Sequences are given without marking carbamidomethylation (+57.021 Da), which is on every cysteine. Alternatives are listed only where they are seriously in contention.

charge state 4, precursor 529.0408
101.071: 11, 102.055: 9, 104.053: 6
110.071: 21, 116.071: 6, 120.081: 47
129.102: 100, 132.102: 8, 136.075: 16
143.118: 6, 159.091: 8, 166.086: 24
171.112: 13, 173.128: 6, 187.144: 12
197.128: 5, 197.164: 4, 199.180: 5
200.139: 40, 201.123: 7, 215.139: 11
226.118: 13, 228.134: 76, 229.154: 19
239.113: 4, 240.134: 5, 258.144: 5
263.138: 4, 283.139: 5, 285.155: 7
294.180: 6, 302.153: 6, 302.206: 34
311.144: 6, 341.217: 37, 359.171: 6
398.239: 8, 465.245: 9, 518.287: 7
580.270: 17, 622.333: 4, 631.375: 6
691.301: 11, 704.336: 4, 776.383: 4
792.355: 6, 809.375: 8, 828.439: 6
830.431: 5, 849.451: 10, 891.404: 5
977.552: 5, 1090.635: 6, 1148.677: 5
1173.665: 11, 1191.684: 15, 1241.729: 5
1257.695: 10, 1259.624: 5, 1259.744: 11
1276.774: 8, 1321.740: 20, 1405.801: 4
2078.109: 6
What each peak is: 166.086 y1, 294.180 y2, 465.245 y4, 580.270 y5, 809.375 y7, 622.333 b6, 849.451 b8, 977.552 b9, 1090.635 b10, 1191.684 b11, 1405.801 b13, 691.301 y6-NH3, 792.355 y7-NH3, 1173.665 b11-H2O, 101.071 Q immonium, 110.071 H immonium, 120.081 F immonium
Leading candidate: KLGAHDNLKLTITQDGNKF
Estimated confidence: firm, 99%
Could also be: none
Formula: C93H153N27O29 | Calculated monoisotopic mass: 2112.1328 Da | Protein match: Fatty acid-binding protein, intestinal (Fabp2, P55050) | Residues: 30-48 | Species: Mus musculus | Observed mass: 2112.134 Da

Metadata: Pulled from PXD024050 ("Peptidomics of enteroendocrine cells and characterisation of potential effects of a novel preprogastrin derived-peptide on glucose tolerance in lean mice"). Sampled organism(s): Mus musculus. Digestion: none; peptides measured without protease treatment. The spectra were recorded on Q Exactive.